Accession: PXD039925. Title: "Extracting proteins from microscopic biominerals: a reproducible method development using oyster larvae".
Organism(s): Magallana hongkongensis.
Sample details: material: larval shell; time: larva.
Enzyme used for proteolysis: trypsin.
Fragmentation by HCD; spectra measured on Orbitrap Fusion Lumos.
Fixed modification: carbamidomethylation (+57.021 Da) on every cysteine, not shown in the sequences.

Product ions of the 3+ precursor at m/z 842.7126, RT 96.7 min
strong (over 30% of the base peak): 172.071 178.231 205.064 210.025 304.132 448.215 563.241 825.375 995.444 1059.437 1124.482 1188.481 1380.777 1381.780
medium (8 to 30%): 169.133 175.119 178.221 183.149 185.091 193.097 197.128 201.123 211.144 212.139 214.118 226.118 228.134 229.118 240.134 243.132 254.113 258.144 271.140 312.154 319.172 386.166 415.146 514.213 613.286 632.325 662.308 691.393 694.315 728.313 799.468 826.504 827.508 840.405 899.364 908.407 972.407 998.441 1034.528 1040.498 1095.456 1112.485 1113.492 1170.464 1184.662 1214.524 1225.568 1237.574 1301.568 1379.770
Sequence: GNVDPDSDVVNLLESM[Oxidation]YVDEGSR
Conf.: 99%
Bond coverage: 16 of 22
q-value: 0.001
Neutral mass: 2525.116 Da
Order not fixed by the main ion series: G1-N2, P5-V9, G21-S22
Annotated peaks:
m/z 175.119: y1
m/z 319.172: y3
m/z 448.215: y4
m/z 563.241: y5
m/z 662.308: y6
m/z 825.375: y7
m/z 972.407: y8
m/z 1059.437: y9
m/z 1188.481: y10
m/z 1301.568: y11
m/z 172.071: b2
m/z 271.140: b3
m/z 386.166: b4
m/z 899.364: b9
m/z 998.441: b10
m/z 1112.485: b11
m/z 1225.568: b12
m/z 908.407: y8-CH4SO
m/z 995.444: y9-CH4SO
m/z 1124.482: y10-CH4SO
m/z 1170.464: y10-H2O
m/z 1237.574: y11-CH4SO
m/z 254.113: b3-NH3
m/z 1095.456: b11-NH3
m/z 312.154: VDP internal
m/z 415.146: DPDS internal
m/z 514.213: PDSDV internal
m/z 613.286: PDSDVV internal
m/z 1113.492: b11 isotope